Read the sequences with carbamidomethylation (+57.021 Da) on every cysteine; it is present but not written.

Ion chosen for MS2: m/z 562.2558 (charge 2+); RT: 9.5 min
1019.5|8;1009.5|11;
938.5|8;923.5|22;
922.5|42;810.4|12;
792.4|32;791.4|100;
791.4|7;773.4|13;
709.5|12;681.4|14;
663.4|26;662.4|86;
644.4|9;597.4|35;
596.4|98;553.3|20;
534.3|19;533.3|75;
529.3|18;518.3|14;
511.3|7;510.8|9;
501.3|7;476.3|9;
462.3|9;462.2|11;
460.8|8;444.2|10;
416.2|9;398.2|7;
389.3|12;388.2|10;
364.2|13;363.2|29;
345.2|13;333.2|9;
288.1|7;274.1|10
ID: NSMEEGLSTR
Chance of being right: 99%
Chemical formula: C43H74N14O19S
Backbone bonds with an ion: 7 of 9
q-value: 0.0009
Cleavage: one end was not made by the enzyme
Identified fragments: b3 333.2, y3-H2O 345.2, y3 363.2, b4-H2O 444.2, b4 462.2, y4 476.3, y5 533.3, y5 13C 534.3, parent-H2O²⁺ 553.3, y6-H2O 644.4, y6 662.4, y6 13C 663.4, y7-H2O 773.4, y7 791.4, y7 13C 792.4, y8 922.5, y8 13C 923.5, y9 1009.5

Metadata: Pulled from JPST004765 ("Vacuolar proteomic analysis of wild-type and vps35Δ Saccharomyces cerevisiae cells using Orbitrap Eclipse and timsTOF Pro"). Sampled organism(s): Saccharomyces cerevisiae. Conditions of this sample: strain: BY4741; material: isolated vacuoles; genotype: vps35 deletion; time: stationary phase. Peptides were generated by digestion with trypsin. Low-resolution MS/MS; allow 0.5 m/z on fragment masses.